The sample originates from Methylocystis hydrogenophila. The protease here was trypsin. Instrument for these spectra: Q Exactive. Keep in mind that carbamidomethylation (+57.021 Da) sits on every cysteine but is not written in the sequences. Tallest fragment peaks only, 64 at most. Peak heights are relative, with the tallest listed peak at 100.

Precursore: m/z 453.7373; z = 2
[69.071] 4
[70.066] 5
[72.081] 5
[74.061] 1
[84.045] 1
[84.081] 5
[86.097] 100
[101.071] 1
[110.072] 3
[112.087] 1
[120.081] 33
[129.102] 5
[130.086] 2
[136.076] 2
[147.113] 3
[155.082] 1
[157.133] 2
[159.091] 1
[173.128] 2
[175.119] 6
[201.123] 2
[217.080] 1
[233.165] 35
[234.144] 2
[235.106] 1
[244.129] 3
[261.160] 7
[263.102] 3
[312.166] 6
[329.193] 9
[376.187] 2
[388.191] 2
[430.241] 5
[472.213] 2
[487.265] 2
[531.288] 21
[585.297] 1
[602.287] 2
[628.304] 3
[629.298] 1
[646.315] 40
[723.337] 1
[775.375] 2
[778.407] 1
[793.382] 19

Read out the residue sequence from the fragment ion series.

Taking the precursor at m/z 453.7373 with its charge of 2+, we get a neutral mass of 905.460 Da.

y series | from C-terminus | start H2O + H+ (19.018):
y1 175.119: +156.101 = R
y3 329.193: +154.074 = a gap that could be G + P
y4 430.241: +101.048 = T
y5 531.288: +101.047 = T
y6 646.315: +115.027 = D
y7 793.382: +147.067 = F
MH+ - last y ion: 113.09 = L/I

b ladder from the N-terminus, baseline proton = 1.007:
b2 261.160: +260.153 = a gap that could be F + L/I
b3 376.187: +115.027 = D

So far the sequence reads LFDTT<154.074>R, with masses in place of the unread parts. L = Leu or Ile.

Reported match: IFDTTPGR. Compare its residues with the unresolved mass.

The gap of 154.074 is PG, calculated 154.074.
Its calculated mass is 905.461 Da, and the precursor gives 905.460.

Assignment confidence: 99%
Peak labels:
86.097	Imm-L/I
646.315	y6
233.165	a2
120.081	Imm-F
531.288	y5
793.382	y7
329.193	y3
261.160	b2
312.166	y3-NH3
175.119	y1
70.066	Imm-P
430.241	y4
628.304	y6-H2O
263.102	int. FD
388.191	y7-H2O^2+
376.187	b3
775.375	y7-H2O
217.080	int. DT
235.106	int. FD-CO
155.082	int. PG
74.061	Imm-T
112.087	Imm-R-NH3